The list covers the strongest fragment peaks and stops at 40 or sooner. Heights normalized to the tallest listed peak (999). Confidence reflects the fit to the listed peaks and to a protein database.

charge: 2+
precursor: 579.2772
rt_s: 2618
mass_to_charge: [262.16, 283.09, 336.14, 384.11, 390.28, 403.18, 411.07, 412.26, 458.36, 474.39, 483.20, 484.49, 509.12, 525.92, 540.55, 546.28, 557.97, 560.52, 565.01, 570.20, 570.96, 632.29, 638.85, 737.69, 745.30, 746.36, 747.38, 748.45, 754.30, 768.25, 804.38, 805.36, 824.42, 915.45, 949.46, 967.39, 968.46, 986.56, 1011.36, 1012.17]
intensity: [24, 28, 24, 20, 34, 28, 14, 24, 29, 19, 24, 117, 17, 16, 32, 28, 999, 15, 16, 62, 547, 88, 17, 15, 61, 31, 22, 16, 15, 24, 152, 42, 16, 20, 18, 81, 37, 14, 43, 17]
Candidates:
1. [+43.0058]-FYGDLEKDK: 0.85
Modified residues: carbamylation on the N-terminus
Precursor error: -0.2 ppm
Share of listed intensity explained: 27%
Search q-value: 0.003
From protein: Calreticulin (Calr, P14211)
Organism: Mus musculus
Precursor neutral mass: 1156.540 Da
Residues the ladder does not order: G3-D4, L5-E6
Annotation:
y2+ 262.16
b2-H2O+ 336.14
y3+ 390.28
y8++ 484.49
parent-H2O++ 570.20
y5+ 632.29
b6+ 768.25
y7+ 804.38
y7+ iso1 805.36
y8-H2O+ 949.46
y8+ 967.39
y8+ iso1 968.46
b8+ 1011.36
b8+ iso1 1012.17

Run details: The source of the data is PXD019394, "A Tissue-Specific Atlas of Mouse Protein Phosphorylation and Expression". Sampled organism(s): Mus musculus. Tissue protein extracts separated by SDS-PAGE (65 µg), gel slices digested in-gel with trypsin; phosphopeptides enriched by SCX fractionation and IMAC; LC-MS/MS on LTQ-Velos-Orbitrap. The sample: run type: fraction series; material: testis; extract: phosphopeptides, SCX-IMAC enrichment; fraction: 7. The protease here was trypsin. Precursors were fragmented using CID. MS2 resolution: low (0.5 m/z tolerance).